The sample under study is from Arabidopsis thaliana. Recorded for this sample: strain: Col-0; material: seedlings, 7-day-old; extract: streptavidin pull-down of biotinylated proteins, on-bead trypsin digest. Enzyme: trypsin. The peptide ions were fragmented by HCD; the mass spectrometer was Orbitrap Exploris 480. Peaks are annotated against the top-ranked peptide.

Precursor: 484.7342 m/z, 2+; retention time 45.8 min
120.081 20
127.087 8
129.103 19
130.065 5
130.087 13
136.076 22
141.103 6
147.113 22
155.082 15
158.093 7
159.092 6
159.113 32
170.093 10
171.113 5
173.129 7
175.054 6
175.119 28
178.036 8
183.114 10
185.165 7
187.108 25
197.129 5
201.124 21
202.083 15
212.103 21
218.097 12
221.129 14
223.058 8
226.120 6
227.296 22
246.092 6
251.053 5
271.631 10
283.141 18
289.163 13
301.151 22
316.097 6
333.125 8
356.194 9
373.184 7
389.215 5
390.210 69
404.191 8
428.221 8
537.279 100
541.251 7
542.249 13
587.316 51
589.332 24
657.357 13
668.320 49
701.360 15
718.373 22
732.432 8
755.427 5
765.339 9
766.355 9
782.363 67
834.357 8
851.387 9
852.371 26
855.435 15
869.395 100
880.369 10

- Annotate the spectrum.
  {"y1": 175.119, "y4": 390.210, "y5": 537.279, "y6": 668.320, "y7": 782.363, "y8": 869.395, "b2": 187.108, "b3": 301.151, "y1-NH3": 158.093, "y4-NH3": 373.184, "y7-NH3": 765.339, "y8-H2O": 851.387, "y8-NH3": 852.371, "b3-H2O": 283.141, "a2": 159.113, "SN internal": 202.083, "NM-CO internal": 218.097, "NM internal": 246.092, "SNM internal": 333.125, "immonium F": 120.081}

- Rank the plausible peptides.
  VSNMFGGTR (confidence 0.99)

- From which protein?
  LIM domain-containing protein WLIM1 (WLIM1, Q94JX5), residues 99 to 107.

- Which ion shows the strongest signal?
  m/z 537.279 = y5; the last 5 residues (FGGTR), charge 1+.

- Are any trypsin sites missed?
  Missed sites: 0.

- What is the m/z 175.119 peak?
  The ion y1 gives the peak at m/z 175.119; it corresponds to the last residue (R), charge 1+.